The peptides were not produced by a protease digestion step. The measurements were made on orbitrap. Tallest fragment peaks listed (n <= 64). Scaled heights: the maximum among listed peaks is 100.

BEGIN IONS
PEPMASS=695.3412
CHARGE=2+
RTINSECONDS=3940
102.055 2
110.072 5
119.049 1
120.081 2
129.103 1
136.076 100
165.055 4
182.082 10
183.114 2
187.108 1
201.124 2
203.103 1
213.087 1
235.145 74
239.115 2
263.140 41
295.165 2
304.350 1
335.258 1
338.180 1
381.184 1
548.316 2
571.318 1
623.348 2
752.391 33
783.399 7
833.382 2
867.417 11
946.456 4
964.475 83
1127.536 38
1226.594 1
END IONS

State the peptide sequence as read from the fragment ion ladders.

The uncharged mass of the precursor at m/z 695.3412 (2+) is 1388.668 Da.

y ladder (C-terminus first), start = water + proton (19.018):
y1 182.082: +163.064 = Y
y2 295.165: +113.083 = L/I
y 623.348: +328.183 = a gap of unknown composition
y 752.391: +129.043 = E
y 867.417: +115.026 = D
y 964.475: +97.058 = P
y 1127.536: +163.061 = Y
y 1226.594: +99.058 = V
Taking the last y ion from MH+ leaves 163.08 = Y

These steps get as far as YVYPDE{328.183}LY, leaving the gaps open. Read L as L or I.

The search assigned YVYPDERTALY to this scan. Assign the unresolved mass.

RTA accounts for the 328.183 gap (calc. 328.186).
Total: 1388.661 Da calculated, 1388.668 Da from the precursor.

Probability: 0.99
Fragment assignments:
102.06,immonium E
136.08,immonium Y
182.08,y1
213.09,int. PD
235.15,a2
263.14,b2
295.17,y2
623.35,y5
752.39,y6
867.42,y7
946.46,y8-H2O
964.48,y8
1127.54,y9
1226.59,y10